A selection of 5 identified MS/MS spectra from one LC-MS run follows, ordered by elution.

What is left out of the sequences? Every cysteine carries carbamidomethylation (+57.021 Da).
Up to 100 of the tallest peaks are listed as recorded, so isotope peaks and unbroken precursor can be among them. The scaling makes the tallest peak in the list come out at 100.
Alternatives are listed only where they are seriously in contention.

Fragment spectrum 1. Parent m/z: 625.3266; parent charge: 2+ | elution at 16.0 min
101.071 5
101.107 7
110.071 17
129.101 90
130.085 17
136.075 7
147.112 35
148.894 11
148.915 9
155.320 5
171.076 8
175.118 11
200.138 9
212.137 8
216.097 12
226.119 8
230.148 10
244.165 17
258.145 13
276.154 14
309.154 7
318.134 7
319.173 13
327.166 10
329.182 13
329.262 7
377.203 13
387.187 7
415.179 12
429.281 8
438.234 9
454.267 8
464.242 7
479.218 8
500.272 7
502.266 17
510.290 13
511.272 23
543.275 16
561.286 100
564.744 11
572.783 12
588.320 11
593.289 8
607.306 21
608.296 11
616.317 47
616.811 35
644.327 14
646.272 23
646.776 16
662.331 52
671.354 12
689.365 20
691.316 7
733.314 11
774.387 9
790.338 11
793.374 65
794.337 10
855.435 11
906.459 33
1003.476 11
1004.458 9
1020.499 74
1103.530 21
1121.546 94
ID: KTNLMTPSTEK
Posterior probability: 0.99
Elemental formula: C52H92N14O19S | Matched intensity: 69%
Matched peaks: y1 147.112, y2 276.154, y3 377.203, y4 464.242, y5 561.286, y6 662.331, y7 793.374, y8 906.459, y9 1020.499, y10 1121.546, b2 230.148, b5 588.320, b6 689.365, b10 1103.530, y1-H2O 129.101, y1-NH3 130.085, y2-H2O 258.145, y5-H2O 543.275, y6-H2O 644.327, y9-NH3 1003.476, b2-H2O 212.137, b3-NH3 327.166, b6-H2O 671.354, b8-H2O 855.435, a1 101.107, precursor-H2O 2+ 616.317, precursor-NH3 2+ 616.811, internal TN 216.097, internal TNL 329.182, internal TPST 387.187, internal PSTE 415.179

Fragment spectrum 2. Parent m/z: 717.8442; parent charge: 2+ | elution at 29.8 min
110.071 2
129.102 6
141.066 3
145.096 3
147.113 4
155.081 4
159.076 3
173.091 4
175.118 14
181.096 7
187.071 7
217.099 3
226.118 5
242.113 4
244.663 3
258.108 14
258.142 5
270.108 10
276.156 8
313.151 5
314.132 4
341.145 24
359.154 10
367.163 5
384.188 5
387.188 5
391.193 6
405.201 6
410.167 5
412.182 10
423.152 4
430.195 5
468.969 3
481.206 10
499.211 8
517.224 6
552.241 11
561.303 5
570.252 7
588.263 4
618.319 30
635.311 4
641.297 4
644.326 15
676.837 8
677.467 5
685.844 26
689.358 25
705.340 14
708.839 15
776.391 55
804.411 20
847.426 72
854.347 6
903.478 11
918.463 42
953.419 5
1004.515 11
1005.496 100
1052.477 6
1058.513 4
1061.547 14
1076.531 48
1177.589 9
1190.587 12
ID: ADATASAASAGGLTDR
Posterior probability: 0.99
Elemental formula: C56H95N19O25 | Matched intensity: 66%
Matched peaks: y1 175.118, y3 391.193, y5 561.303, y6 618.319, y7 689.358, y8 776.391, y9 847.426, y10 918.463, y11 1005.496, y12 1076.531, y13 1177.589, b2 187.071, b3 258.108, b4 359.154, b5 430.195, b6 517.224, b7 588.263, y12-H2O 1058.513, b4-H2O 341.145, b5-H2O 412.182, b6-H2O 499.211, b7-H2O 570.252, a2 159.076, precursor-H2O 2+ 708.839, internal AT-CO 145.096, internal AT-H2O 155.081, internal AT 173.091, internal GLTD 387.188
Probably mixed in: M(ox)PEGTVVSNVEEK (2+, m/z 717.84): y1 147.113, y2 276.156, y6 705.340, y7 804.411, y8 903.478, y10 1061.547, y11 1190.587

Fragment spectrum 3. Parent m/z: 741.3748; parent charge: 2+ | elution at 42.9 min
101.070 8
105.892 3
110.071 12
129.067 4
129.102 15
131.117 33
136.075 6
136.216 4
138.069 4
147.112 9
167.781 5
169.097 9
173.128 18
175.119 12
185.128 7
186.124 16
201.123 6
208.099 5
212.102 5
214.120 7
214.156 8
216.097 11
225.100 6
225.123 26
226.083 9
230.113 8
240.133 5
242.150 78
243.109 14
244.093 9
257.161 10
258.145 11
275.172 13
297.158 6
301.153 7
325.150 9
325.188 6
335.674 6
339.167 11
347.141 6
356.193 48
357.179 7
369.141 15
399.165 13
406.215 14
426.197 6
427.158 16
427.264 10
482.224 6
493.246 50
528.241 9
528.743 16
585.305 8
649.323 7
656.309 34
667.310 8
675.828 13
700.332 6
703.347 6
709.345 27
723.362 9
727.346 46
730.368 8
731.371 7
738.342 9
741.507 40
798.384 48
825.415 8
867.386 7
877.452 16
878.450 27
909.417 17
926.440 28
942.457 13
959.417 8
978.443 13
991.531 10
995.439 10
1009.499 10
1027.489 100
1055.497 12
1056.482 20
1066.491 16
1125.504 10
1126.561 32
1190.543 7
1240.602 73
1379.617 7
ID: LQNVTQAAYSMQK
Posterior probability: 0.99
Elemental formula: C63H104N18O21S | Matched intensity: 55%
Matched peaks: y1 147.112, y2 275.172, y3 406.215, y4 493.246, y5 656.309, y6 727.346, y7 798.384, y8 926.440, y9 1027.489, y10 1126.561, y11 1240.602, b2 242.150, b3 356.193, y1-H2O 129.102, y2-H2O 257.161, y2-NH3 258.145, y8-NH3 909.417, y12-H2O 2+ 675.828, b2-NH3 225.123, b3-NH3 339.167, b11-NH3 1190.543, a2 214.156, internal NV-CO 186.124, internal TQ-H2O 212.102, internal NV 214.120, internal TQ 230.113, internal QN 243.109, internal TQA 301.153, internal SMQ 347.141, Q immonium 101.070, Y immonium 136.075
Probably mixed in: SISQAQEAESEFR (2+, m/z 741.34): y1 175.119, b2 201.123, y5 667.310, y6 738.342, y7 867.386, y8 995.439

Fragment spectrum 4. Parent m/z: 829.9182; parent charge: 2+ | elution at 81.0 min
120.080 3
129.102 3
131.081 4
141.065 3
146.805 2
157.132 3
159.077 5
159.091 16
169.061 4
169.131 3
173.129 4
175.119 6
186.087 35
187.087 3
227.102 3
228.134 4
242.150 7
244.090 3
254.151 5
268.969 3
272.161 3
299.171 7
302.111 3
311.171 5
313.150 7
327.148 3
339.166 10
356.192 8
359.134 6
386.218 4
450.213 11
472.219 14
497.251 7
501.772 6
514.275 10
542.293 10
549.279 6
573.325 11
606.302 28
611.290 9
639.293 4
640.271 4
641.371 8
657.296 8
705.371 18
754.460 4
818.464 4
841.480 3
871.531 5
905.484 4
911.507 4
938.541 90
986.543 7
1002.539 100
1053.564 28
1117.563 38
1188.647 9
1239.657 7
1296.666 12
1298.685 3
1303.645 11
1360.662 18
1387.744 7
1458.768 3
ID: ANLGWDPSLVGVGM(ox)AR
Posterior probability: 0.99
Elemental formula: C72H115N21O22S | Matched intensity: 74%
Matched peaks: y1 175.119, y4 450.213, y5 549.279, y6 606.302, y7 705.371, y9 905.484, y10 1002.539, y10 2+ 501.772, y11 1117.563, y12 1303.645, y13 1360.662, b2 186.087, b3 299.171, b4 356.192, b6 657.296, y7-CH4SO 641.371, y8-CH4SO 754.460, y10-CH4SO 938.541, y11-CH4SO 1053.564, y13-CH4SO 1296.666, b2-NH3 169.061, b4-NH3 339.166, b6-H2O 639.293, b6-NH3 640.271, internal NL 228.134, internal WD 302.111, internal GWD 359.134, internal LGWD 472.219, W immonium 159.091

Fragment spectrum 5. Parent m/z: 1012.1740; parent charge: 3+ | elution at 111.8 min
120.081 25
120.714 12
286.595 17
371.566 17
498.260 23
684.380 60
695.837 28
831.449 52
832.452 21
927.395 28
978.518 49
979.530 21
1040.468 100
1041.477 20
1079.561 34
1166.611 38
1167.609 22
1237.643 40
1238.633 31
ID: APCSPEAVDIPASLEFIASTFFPQAAAAR
Posterior probability: 0.90
Elemental formula: C137H208N34O42S | Matched intensity: 84%
Matched peaks: y7 684.380, y8 831.449, y9 978.518, y10 1079.561, y11 1166.611, y12 1237.643, b9 927.395, b10 1040.468, internal PASLE 498.260, F immonium 120.081, y8 M+1 832.452, y9 M+1 979.530, b10 M+1 1041.477, y11 M+1 1167.609

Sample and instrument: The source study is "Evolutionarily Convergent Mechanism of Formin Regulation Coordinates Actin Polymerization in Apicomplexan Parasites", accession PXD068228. Material from Toxoplasma gondii ME49 was analysed. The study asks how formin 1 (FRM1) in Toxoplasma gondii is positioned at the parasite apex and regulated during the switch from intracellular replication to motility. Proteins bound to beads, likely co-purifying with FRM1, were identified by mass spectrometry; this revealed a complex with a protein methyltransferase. Digestion: trypsin. Which instrument? Orbitrap Eclipse.